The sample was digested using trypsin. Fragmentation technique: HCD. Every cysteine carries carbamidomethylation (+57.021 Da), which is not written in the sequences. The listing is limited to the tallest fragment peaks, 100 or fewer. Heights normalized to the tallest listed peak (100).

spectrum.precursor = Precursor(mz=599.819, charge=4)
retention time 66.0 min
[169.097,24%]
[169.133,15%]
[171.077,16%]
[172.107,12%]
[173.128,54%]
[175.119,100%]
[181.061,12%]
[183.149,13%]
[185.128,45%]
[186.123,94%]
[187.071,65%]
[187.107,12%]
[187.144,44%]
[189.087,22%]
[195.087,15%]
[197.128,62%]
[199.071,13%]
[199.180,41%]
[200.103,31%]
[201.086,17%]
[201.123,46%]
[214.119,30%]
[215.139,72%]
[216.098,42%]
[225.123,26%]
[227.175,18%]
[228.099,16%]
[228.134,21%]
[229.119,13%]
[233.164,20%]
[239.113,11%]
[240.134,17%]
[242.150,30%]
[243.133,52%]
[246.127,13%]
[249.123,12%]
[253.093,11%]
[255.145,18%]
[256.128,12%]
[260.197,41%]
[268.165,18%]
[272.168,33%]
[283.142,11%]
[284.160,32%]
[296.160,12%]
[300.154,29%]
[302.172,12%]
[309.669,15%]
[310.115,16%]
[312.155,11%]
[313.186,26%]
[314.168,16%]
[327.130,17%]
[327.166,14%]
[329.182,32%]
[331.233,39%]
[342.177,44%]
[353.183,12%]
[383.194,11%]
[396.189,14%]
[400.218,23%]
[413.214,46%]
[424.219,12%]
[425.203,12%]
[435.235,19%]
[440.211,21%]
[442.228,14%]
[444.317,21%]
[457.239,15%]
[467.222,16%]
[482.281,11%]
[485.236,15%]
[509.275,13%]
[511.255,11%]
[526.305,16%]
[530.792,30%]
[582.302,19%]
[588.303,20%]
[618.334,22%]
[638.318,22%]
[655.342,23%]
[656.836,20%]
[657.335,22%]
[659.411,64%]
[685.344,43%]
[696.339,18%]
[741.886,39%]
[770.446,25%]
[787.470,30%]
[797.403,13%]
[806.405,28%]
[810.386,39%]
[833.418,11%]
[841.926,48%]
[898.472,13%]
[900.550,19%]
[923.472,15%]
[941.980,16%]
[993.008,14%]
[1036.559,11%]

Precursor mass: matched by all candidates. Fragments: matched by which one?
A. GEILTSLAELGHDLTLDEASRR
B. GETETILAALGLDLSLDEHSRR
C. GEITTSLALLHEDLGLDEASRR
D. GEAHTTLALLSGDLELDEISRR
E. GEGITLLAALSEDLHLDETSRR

A; GEILTSLAELGHDLTLDEASRR.

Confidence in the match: 99%
Peak identities: 175.119 = y1; 187.071 = b2; 284.160 = internal LTS-H2O; 300.154 = b3; 302.172 = internal LTS; 309.669 = y5²⁺; 310.115 = internal GHD; 457.239 = y12³⁺; 467.222 = internal HDLT; 530.792 = y9²⁺; 588.303 = y10²⁺; 618.334 = y5; 656.836 = y11²⁺; 657.335 = y11²⁺ 13C; 685.344 = y12²⁺; 741.886 = y13²⁺; 797.403 = y14-H2O²⁺; 806.405 = y14²⁺; 833.418 = y15-NH3²⁺; 841.926 = y15²⁺; 898.472 = y16²⁺; 941.980 = y17²⁺